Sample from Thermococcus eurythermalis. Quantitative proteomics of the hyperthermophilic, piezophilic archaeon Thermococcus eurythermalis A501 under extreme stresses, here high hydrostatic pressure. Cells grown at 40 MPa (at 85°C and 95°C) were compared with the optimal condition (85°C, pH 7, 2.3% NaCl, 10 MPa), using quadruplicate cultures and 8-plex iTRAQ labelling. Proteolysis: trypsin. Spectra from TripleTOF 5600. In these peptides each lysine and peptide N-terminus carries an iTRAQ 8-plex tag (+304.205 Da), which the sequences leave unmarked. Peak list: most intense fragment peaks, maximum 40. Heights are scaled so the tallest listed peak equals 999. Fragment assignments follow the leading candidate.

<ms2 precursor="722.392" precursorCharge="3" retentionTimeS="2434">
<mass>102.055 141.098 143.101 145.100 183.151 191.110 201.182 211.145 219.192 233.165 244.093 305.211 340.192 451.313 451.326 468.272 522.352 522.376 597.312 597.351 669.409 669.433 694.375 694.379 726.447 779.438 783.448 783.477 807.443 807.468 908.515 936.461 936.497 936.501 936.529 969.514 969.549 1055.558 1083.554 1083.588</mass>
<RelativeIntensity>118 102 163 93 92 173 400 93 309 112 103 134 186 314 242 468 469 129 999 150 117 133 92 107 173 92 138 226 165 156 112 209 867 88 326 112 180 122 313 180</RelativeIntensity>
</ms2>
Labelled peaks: 451.313 -> y1, 522.352 -> y2, 669.433 -> y3, 726.447 -> y4, 783.477 -> y5, 969.514 -> y7, 468.272 -> b1, 597.312 -> b2, 694.375 -> b3, 807.443 -> b4, 936.497 -> b5, 1083.554 -> b6, 1055.558 -> a6, 244.093 -> GEG internal, 102.055 -> imm E, 305.211 -> whole tag
Potential peptides: {"YEPLEFLGEGGFAK": 0.99}
Chemical formula: C88[13C]14H153N21[15N]2O28
Theoretical neutral mass: 2164.1666 Da
Intensity explained: 55%
Bond coverage: 12 of 13
Residues whose order the peaks leave open: G8-E9